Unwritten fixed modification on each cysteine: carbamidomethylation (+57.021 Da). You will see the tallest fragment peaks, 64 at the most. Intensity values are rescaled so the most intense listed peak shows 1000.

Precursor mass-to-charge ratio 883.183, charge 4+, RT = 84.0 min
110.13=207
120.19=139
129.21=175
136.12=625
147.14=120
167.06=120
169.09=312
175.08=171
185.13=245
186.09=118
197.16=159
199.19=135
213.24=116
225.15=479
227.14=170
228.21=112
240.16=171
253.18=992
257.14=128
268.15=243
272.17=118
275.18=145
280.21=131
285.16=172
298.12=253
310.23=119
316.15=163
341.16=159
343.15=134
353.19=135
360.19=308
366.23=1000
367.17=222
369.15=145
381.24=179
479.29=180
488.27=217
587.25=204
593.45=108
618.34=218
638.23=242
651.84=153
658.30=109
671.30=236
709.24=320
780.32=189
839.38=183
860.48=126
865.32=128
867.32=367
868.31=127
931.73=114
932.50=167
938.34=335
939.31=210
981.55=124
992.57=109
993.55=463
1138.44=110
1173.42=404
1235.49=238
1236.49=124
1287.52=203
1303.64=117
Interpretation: VNSM[Oxidation]YQTALPHVYAVGDVIGYPSLASAAYDQGR
Certainty: very likely, 90%
PTMs: oxidation on M4
Intensity explained: 30%
Backbone bonds with an ion: 10 of 32
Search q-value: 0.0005
Measured neutral mass: 3528.703 Da
Matched peaks:
110.13=207 [imm. H]
120.19=139 [unassigned]
129.21=175 [unassigned]
136.12=625 [imm. Y]
147.14=120 [unassigned]
167.06=120 [unassigned]
169.09=312 [unassigned]
175.08=171 [y1]
185.13=245 [unassigned]
186.09=118 [unassigned]
197.16=159 [unassigned]
199.19=135 [unassigned]
213.24=116 [unassigned]
225.15=479 [unassigned]
227.14=170 [unassigned]
228.21=112 [unassigned]
240.16=171 [unassigned]
253.18=992 [unassigned]
257.14=128 [unassigned]
268.15=243 [unassigned]
272.17=118 [unassigned]
275.18=145 [unassigned]
280.21=131 [unassigned]
285.16=172 [unassigned]
298.12=253 [unassigned]
310.23=119 [unassigned]
316.15=163 [unassigned]
341.16=159 [unassigned]
343.15=134 [y3-NH3]
353.19=135 [unassigned]
360.19=308 [y3]
366.23=1000 [unassigned]
367.17=222 [unassigned]
369.15=145 [unassigned]
381.24=179 [unassigned]
479.29=180 [unassigned]
488.27=217 [unassigned]
587.25=204 [unassigned]
593.45=108 [unassigned]
618.34=218 [y12²⁺]
638.23=242 [y5]
651.84=153 [unassigned]
658.30=109 [unassigned]
671.30=236 [unassigned]
709.24=320 [y6]
780.32=189 [y7]
839.38=183 [unassigned]
860.48=126 [unassigned]
865.32=128 [b16-H2O²⁺]
867.32=367 [y8]
868.31=127 [y8 M+1]
931.73=114 [unassigned]
932.50=167 [unassigned]
938.34=335 [y9]
939.31=210 [y9 M+1]
981.55=124 [b18²⁺]
992.57=109 [unassigned]
993.55=463 [unassigned]
1138.44=110 [y11]
1173.42=404 [unassigned]
1235.49=238 [y12]
1236.49=124 [y12 M+1]
1287.52=203 [unassigned]
1303.64=117 [unassigned]

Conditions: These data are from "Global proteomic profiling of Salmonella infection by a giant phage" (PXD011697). The sample originates from Salmonella phage SPN3US. The enzyme used for digestion was trypsin. Recorded on Orbitrap Fusion Lumos. MS2 resolution: low (0.5 m/z tolerance).